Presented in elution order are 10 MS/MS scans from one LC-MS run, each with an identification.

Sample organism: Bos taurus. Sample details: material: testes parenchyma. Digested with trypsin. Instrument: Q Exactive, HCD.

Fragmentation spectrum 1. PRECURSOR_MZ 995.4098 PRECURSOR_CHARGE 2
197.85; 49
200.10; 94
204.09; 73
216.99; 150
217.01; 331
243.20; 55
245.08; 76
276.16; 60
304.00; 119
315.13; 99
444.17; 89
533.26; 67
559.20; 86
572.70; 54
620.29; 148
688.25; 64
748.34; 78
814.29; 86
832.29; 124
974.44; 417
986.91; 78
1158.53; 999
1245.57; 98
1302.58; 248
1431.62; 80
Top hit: AQDEDEGSPSPEQSEQEK
Confidence: very strong, 99%
Could also be: none in contention
Modifications: none
Share of listed intensity explained: 78%
Protein: Lymphocyte specific protein 1 (LSP1, A0AAA9S939)
Stretches of unproven order: A1-Q2, P9-S10, P11-E12, E15-Q16, E17-K18
Ions assigned:
1158.53  y(10)
974.44  y(8)
1302.58  y(12)
620.29  y(5)
832.29  b(8)
315.13  b(3)
1245.57  y(11)
200.10  b(2)
444.17  b(4)
559.20  b(5)
814.29  b(8)-H2O
1431.62  y(13)
986.91  p-NH3++
748.34  y(6)
245.08  DE internal
533.26  y(4)
688.25  b(6)
276.16  y(2)

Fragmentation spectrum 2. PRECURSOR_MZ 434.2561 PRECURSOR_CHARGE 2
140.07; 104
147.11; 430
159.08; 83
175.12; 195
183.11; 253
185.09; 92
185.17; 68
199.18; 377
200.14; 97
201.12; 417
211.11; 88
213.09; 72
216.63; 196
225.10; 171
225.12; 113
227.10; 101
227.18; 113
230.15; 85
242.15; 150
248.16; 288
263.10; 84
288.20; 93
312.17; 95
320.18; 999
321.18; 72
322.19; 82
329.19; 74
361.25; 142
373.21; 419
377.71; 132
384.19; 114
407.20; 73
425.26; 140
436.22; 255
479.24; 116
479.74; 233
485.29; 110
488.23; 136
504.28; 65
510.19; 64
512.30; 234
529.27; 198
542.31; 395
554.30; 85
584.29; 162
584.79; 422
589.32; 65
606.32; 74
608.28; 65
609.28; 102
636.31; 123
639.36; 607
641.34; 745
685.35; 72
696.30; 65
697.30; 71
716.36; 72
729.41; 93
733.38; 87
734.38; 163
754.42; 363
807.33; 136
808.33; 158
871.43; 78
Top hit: ILESHLR
Confidence: very strong, 99%
Could also be: none in contention
Modifications: none
Share of listed intensity explained: 22%
Protein: Alpha-mannosidase (MAN2A1, F1N7T2)
Stretches of unproven order: none
Ions assigned:
641.34  y(5)
199.18  a(2)
754.42  y(6)
512.30  y(4)
175.12  y(1)
425.26  y(3)
377.71  y(6)++
227.18  b(2)
312.17  y(5)-H2O++
288.20  y(2)
321.18  y(5)++
Probably mixed in: EVPGGVGPR (2+, m/z 434.24): y(3) 329.19, y(5) 485.29, y(6) 542.31, y(7) 639.36

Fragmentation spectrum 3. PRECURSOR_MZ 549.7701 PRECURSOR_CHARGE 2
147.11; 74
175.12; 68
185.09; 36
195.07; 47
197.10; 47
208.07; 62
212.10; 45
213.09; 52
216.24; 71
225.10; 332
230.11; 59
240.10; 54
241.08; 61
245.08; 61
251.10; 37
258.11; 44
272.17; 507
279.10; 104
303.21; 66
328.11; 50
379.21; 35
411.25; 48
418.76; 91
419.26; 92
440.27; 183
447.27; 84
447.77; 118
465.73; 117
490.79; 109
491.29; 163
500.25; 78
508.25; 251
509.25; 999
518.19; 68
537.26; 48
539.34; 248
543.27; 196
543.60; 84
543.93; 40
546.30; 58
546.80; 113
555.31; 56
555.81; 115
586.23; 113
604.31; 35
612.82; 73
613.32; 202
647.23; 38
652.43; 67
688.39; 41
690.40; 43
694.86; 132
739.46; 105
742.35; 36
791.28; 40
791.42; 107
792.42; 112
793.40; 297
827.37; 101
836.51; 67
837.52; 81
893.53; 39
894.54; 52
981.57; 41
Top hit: LQHEGFDPR
Confidence: strong, 90%
Could also be: none in contention
Modifications: none
Share of listed intensity explained: 14%
Protein: Long-chain fatty acid transport protein 1 (SLC27A1, Q3ZKN0)
Stretches of unproven order: L1-H3, G5-D7
Ions assigned:
272.17  y(2)
508.25  b(4)
827.37  b(7)
175.12  y(1)
379.21  b(3)
Probably mixed in: QEYDESGPSIVHRK (3+, m/z 548.94): y(1) 147.11, b(2) 258.11, y(2) 303.21, y(3) 440.27, y(4) 539.34, y(5) 652.43, y(6) 739.46, y(7) 836.51, y(8) 893.53

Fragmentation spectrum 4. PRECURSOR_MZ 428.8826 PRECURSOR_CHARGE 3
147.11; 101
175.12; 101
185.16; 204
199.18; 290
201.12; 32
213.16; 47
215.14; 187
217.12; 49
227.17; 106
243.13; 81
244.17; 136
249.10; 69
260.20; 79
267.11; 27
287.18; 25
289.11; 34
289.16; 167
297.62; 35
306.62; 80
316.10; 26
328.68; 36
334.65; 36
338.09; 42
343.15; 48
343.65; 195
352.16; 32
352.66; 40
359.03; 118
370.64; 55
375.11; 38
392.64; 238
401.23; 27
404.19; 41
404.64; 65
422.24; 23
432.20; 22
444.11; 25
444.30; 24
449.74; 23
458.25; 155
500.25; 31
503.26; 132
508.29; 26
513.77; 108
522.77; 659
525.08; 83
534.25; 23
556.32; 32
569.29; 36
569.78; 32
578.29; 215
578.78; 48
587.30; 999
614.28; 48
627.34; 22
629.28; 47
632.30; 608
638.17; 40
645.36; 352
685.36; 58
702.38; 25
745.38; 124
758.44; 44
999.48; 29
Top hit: DRLDEPHFGAK
Confidence: strong, 90%
Could also be: none in contention
Modifications: none
Share of listed intensity explained: 4%
Protein: Protein phosphatase 1L (PPM1L, A5PJZ2)
Stretches of unproven order: D1-D4, P6-H7, F8-G9
Ions assigned:
147.11  y(1)
328.68  y(6)++
201.12  y(2)-NH3
500.25  b(4)
534.25  b(9)++
422.24  y(4)
432.20  b(7)++
Probably mixed in: LLEVDNR (2+, m/z 429.74): y(1) 175.12, b(2) 227.17, y(2) 289.16, y(3) 404.19, y(4) 503.26, y(5) 632.30, y(6) 745.38

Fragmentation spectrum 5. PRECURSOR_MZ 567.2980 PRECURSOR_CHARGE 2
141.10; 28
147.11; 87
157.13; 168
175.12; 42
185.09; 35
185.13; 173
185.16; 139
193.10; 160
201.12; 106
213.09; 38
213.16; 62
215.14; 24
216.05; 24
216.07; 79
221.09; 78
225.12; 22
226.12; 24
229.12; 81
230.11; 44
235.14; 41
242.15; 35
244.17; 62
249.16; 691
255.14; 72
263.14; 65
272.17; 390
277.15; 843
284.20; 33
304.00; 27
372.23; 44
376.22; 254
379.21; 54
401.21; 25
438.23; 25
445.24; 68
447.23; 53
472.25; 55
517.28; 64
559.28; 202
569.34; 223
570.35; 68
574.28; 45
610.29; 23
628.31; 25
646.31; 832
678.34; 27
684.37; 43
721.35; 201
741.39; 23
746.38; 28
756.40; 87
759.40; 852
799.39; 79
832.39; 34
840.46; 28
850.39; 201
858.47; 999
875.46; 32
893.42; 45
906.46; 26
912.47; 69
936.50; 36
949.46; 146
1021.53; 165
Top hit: ALVEFESNPK
Confidence: strong, 90%
Could also be: none in contention
Modifications: none
Share of listed intensity explained: 14%
Protein: Coiled-coil domain-containing protein 86 (CCDC86, F1MM20)
Stretches of unproven order: A1-L2, S7-N8
Ions assigned:
721.35  y(6)
850.39  y(7)
185.13  b(2)
157.13  a(2)
949.46  y(8)
147.11  y(1)
445.24  y(4)
244.17  y(2)
574.28  y(5)
832.39  y(7)-H2O
284.20  b(3)

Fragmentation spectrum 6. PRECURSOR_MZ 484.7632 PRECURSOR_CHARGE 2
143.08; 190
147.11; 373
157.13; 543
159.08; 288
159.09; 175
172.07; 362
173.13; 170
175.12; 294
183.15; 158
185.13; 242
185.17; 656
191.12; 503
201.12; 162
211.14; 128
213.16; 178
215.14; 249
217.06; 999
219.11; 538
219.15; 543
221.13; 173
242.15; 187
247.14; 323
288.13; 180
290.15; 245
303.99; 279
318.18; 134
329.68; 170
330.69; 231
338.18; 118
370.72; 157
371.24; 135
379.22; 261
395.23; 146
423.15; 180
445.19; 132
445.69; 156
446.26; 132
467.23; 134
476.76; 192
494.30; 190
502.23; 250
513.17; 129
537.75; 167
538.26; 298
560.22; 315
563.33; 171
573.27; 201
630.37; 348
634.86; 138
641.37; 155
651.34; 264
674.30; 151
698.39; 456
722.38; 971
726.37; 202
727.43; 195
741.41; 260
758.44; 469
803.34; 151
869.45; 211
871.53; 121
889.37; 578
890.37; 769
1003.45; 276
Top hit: VFALAEYR
Confidence: very strong, 99%
Could also be: none in contention
Modifications: none
Share of listed intensity explained: 18%
Stretches of unproven order: none
Ions assigned:
722.38  y(6)
219.15  a(2)
247.14  b(2)
538.26  y(4)
175.12  y(1)
651.34  y(5)
869.45  y(7)
467.23  y(3)
318.18  b(3)
338.18  y(2)

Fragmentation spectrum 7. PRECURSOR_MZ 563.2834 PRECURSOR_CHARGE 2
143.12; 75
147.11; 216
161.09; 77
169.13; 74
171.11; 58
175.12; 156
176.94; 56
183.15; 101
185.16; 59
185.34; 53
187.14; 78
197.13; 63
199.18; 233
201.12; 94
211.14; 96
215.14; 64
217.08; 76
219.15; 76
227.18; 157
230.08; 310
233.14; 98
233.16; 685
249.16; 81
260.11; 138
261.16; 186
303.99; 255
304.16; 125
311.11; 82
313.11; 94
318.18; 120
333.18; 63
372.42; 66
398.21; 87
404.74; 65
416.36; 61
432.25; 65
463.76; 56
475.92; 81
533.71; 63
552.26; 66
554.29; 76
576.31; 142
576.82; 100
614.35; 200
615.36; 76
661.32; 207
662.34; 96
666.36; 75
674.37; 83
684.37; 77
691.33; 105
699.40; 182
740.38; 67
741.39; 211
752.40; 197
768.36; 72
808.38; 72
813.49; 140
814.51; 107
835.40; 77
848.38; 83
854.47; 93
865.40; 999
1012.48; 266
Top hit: IFGFVEEER
Confidence: very strong, 99%
Could also be: none in contention
Modifications: none
Share of listed intensity explained: 34%
Protein: Mannose receptor C-type 1 (MRC1, A0ABI0P281)
Stretches of unproven order: V5-E7
Ions assigned:
865.40  y(7)
233.16  a(2)
1012.48  y(8)
661.32  y(5)
261.16  b(2)
175.12  y(1)
304.16  y(2)
318.18  b(3)
848.38  y(7)-NH3
808.38  y(6)

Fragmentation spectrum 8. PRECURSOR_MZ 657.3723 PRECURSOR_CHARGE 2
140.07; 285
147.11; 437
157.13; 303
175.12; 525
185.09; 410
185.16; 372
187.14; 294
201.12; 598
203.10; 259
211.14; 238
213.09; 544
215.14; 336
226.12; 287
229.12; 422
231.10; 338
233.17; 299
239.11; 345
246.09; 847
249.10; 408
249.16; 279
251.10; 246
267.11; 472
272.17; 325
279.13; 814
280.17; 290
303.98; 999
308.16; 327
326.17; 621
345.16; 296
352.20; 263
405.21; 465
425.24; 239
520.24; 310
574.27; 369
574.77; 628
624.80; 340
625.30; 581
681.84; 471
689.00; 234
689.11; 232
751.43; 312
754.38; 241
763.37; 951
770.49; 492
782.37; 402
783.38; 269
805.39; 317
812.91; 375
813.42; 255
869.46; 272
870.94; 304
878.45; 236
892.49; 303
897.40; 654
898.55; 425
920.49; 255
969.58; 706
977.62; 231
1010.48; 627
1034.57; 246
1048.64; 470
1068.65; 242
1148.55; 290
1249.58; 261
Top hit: MNVAQLQLALGR
Confidence: strong, 90%
Could also be: none in contention
Modifications: none
Share of listed intensity explained: 14%
Protein: G-protein-signaling modulator 1 (GPSM1, A0A3Q1MKT3)
Stretches of unproven order: M1-N2, L6-G11
Ions assigned:
246.09  b(2)
969.58  y(9)
175.12  y(1)
770.49  y(7)
898.55  y(8)
345.16  b(3)
1068.65  y(10)
Probably mixed in: ETLVYLTHLDYVDTER (3+, m/z 656.33): b(2) 231.10, y(3) 405.21, y(4) 520.24, y(6) 782.37, y(7) 897.40, y(8) 1010.48

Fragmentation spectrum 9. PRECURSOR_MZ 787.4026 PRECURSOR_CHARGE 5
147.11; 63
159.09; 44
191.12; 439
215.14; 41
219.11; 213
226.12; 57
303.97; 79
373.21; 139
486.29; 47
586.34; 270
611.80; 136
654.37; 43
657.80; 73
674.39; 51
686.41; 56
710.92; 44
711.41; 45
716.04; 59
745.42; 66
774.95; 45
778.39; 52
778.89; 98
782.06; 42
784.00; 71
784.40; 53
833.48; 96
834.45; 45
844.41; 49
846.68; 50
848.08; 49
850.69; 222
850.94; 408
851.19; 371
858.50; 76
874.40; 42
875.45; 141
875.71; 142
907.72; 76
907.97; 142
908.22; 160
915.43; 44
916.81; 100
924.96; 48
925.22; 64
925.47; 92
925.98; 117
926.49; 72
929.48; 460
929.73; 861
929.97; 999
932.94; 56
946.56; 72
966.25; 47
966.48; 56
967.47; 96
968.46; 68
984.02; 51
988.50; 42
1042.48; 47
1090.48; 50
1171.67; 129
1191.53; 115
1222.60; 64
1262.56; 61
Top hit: AFSEVPDRAPDGRPEETLDSSQQLQAHILAATQNLK
Confidence: strong, 90%
Could also be: none in contention
Modifications: none
Share of listed intensity explained: 18%
Protein: Transmembrane protein 119 (TMEM119, A0ABI0P505)
Stretches of unproven order: A1-F2, S3-D11, G12-Q22, Q25-H27, A31-L35
Ions assigned:
191.12  a(2)
219.11  b(2)
373.21  y(7)++
916.81  y(25)+++
858.50  y(8)
784.00  p-NH3^5
745.42  y(7)
147.11  y(1)
674.39  y(6)
486.29  y(9)++
774.95  y(14)++
711.41  y(13)++ 13C
710.92  y(13)++
654.37  y(12)++
Probably mixed in: KIEEAMDGSETPQLFTVLPEK (3+, m/z 788.07): y(6) 686.41, y(7) 833.48, y(8) 946.56, b(10) 1090.48, y(10) 1171.67

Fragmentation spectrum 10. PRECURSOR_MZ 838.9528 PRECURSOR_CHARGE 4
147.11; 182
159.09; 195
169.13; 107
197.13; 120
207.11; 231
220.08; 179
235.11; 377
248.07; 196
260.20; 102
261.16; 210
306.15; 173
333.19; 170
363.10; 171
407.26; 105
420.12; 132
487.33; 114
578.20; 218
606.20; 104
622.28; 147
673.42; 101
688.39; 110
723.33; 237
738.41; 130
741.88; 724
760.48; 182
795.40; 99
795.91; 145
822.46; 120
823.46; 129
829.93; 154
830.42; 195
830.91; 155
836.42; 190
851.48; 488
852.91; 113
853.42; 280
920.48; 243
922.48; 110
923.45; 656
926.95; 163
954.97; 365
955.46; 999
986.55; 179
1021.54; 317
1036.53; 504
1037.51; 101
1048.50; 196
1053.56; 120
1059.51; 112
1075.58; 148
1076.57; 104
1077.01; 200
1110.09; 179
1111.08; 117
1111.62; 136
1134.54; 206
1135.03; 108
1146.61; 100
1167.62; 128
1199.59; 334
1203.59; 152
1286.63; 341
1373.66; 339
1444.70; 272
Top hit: LKDHMLIPVSNSELEKVDGLLTC(cam)SSVLINK
Confidence: strong, 90%
Could also be: none in contention
Modifications: carbamidomethylation on C23
Share of listed intensity explained: 14%
Protein: N(G),N(G)-dimethylarginine dimethylaminohydrolase 1 (DDAH1, P56965)
Stretches of unproven order: L1-I7, P8-G19, C23-S24, S25-V26
Ions assigned:
851.48  b(7)
1021.54  y(9)
920.48  y(8)
261.16  y(2)
147.11  y(1)
1110.09  b(20)++
1053.56  b(19)++
487.33  y(4)
673.42  y(6)
Probably mixed in: YAASSYLSLTSSDWK (2+, m/z 839.90): b(2) 235.11, b(3) 306.15, y(2) 333.19, y(6) 723.33, y(7) 836.42, y(8) 923.45, y(9) 1036.53, y(10) 1199.59, y(11) 1286.63, y(12) 1373.66, y(13) 1444.70